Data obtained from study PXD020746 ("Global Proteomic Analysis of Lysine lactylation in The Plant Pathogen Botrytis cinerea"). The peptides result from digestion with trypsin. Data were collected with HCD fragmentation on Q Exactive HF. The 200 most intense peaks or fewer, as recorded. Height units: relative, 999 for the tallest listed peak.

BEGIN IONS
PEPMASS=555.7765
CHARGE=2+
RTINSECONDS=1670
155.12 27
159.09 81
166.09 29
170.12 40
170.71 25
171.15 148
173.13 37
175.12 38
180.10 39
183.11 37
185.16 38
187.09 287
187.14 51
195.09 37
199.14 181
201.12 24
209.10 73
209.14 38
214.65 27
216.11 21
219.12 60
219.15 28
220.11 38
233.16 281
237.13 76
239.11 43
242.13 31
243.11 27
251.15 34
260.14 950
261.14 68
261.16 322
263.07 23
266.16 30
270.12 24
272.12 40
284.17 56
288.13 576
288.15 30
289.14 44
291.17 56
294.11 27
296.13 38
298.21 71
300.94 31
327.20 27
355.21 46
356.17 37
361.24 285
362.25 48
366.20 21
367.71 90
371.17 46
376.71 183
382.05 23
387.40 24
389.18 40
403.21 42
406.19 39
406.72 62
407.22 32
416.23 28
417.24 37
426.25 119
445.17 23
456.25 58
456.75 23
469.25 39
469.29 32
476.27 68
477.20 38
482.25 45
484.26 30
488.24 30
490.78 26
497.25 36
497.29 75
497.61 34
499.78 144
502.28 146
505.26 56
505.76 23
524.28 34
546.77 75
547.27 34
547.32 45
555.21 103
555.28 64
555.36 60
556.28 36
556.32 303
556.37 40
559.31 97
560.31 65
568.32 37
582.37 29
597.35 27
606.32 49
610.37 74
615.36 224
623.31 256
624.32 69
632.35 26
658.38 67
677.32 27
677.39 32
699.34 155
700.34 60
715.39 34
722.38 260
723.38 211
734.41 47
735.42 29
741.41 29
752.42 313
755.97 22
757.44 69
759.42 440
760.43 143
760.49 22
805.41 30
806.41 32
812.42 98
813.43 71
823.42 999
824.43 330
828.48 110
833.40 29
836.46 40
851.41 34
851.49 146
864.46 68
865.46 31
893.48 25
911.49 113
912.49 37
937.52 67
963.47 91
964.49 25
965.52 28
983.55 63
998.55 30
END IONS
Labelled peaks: y2 +K(+86.04)K 361.24 | y3 +D 476.27 | y4 +M(+15.99) 623.31 | y5 +V 722.38 | y6 +T 823.42 | y7++ +W 505.26 | b2 +TW 288.13 | b3 +T 389.18 | y4-CH4SO 559.31 | y5-CH4SO 658.38 | y6-CH4SO 759.42 | y6-H2O 805.41 | y6-H2O++ 403.21 | b2-H2O 270.12 | b3-H2O 371.17 | a2 260.14 | p-H2O++ 546.77 | internal M(+15.99)DK(+86.04) 477.20 | imm W 159.09 | a2 13C 261.14 | b2 13C 289.14 | y2 13C 362.25 | y7++ 13C 505.76 | p-H2O++ 13C 547.27 | y4-CH4SO 13C 560.31 | y4 13C 624.32 | y5 13C 723.38 | y6-CH4SO 13C 760.43 | y6 13C 824.43
Best hit: TWTVM(+15.99)DK(+86.04)K - 80%; TWTVM(+15.99)DKK(+86.04) - 10%
The peaks do not settle the modification site.